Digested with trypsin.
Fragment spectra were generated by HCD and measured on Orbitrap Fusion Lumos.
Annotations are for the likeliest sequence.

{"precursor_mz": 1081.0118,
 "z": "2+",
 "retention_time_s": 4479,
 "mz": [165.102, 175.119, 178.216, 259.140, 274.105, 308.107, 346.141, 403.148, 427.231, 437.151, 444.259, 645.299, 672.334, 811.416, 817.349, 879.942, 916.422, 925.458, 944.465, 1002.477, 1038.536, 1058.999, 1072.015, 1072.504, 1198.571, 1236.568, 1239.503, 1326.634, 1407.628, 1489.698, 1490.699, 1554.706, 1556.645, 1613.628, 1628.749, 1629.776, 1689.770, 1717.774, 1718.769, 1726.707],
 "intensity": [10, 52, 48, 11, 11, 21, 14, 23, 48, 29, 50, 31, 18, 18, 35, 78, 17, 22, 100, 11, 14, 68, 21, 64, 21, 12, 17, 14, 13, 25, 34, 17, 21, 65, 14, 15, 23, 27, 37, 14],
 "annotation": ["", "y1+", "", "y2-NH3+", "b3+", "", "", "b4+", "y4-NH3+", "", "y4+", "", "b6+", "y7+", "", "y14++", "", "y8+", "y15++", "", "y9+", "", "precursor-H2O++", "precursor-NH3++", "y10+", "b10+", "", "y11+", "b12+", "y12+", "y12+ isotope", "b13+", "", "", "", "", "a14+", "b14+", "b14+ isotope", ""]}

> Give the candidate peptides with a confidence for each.
TGDEIRYQC(+57.02)INGFYPATR
Estimated confidence: 0.99
Further peaks fit a co-eluting peptide: FC(+57.02)EIGSDDC(+57.02)YVGDGYSYR/2 at m/z 1081.93, with b2+ at 308.107, b3+ at 437.151, y5+ at 645.299, y7+ at 817.349, y8+ at 916.422, y14+ at 1613.628, y15+ at 1726.707